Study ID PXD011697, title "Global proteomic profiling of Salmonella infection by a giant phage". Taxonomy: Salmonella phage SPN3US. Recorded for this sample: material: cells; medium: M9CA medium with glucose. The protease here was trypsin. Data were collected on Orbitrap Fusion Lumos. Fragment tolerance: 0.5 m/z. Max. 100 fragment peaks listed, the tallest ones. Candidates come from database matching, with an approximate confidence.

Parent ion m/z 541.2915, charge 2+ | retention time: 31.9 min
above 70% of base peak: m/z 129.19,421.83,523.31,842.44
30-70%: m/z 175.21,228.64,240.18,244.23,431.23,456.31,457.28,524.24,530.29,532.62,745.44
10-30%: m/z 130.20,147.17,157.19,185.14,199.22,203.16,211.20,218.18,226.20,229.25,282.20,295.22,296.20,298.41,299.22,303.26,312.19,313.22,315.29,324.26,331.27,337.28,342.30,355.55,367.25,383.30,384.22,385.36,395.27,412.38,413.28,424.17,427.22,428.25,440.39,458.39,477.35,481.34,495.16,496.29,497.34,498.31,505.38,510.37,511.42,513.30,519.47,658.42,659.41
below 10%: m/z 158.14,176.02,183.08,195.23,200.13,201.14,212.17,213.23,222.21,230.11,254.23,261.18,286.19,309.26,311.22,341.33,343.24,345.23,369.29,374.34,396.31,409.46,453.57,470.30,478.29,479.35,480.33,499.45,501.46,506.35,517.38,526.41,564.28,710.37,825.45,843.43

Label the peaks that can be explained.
{"y1 +R": 175.21, "y2 +Q": 303.26, "y3 +Q": 431.23, "y4 +V": 530.29, "y5 +Q": 658.42, "y6 +S": 745.44, "y7 +P": 842.44, "y7^2": 421.83, "b2 +[Gln->pyro-Glu]-QK": 240.18, "b3 +P": 337.28, "b4 +S": 424.17, "y1-H2O": 157.19, "y2-NH3": 286.19, "y3-H2O": 413.28, "y4-NH3": 513.30, "y7-NH3": 825.45, "b2-H2O": 222.21, "a3": 309.26, "prec-H2O^2": 532.62, "y7 isotope": 843.43}

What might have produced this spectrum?
[Gln->pyro-Glu]-QKPSQVQQR
Probability: 99%

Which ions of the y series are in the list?
y1, y2, y3, y4, y5, y6 and y7.

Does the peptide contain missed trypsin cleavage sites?
No site was missed.

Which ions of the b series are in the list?
b2, b3 and b4.